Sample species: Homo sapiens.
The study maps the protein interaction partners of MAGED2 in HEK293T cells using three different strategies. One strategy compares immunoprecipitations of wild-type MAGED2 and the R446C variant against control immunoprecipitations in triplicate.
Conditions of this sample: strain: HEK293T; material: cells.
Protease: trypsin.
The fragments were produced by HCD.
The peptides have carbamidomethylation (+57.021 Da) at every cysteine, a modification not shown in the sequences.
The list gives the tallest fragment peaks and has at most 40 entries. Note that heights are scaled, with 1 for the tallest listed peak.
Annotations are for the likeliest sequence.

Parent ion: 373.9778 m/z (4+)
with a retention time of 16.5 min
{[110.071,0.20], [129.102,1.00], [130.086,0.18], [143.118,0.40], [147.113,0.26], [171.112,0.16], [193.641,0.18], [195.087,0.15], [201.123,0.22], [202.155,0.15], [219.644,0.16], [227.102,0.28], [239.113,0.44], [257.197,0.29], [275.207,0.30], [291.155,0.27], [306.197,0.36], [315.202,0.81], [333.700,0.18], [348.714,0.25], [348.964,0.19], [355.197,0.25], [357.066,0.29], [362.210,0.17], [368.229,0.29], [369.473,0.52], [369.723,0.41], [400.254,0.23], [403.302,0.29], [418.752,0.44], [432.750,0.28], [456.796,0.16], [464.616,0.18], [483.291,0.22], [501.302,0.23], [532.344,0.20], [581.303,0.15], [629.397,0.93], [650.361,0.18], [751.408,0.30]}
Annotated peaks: 147.113 -> y1 +K, 275.207 -> y2 +K, 403.302 -> y3 +K, 202.155 -> y3++, 532.344 -> y4 +E, 629.397 -> y5 +P, 315.202 -> y5++, 400.254 -> y7++ +GL, 456.796 -> y8++ +L, 464.616 -> y12+++, 348.714 -> y12++++, 239.113 -> b2 +TH, 581.303 -> b5 +KVD, 291.155 -> b5++, 751.408 -> b7 +LG, 432.750 -> b8++ +L, 129.102 -> y1-H2O, 130.086 -> y1-NH3, 257.197 -> y2-H2O, 193.641 -> y3-NH3++, 306.197 -> y5-H2O++, 369.473 -> precursor-H2O++++, 369.723 -> precursor-NH3++++, 143.118 -> int. LG-CO, 171.112 -> int. LG, 227.102 -> int. PE, 355.197 -> int. PEK, 483.291 -> int. PEKK, 110.071 -> imm. H, 348.964 -> y12++++ isotope
Ranking:
* THKVDLGLPEKKK, 99%
Modifications: none; Bond coverage: 10 of 12; Protein match: Lysine-rich nucleolar protein 1 (KNOP1, Q1ED39); Position in protein: 5-17; Species: Homo sapiens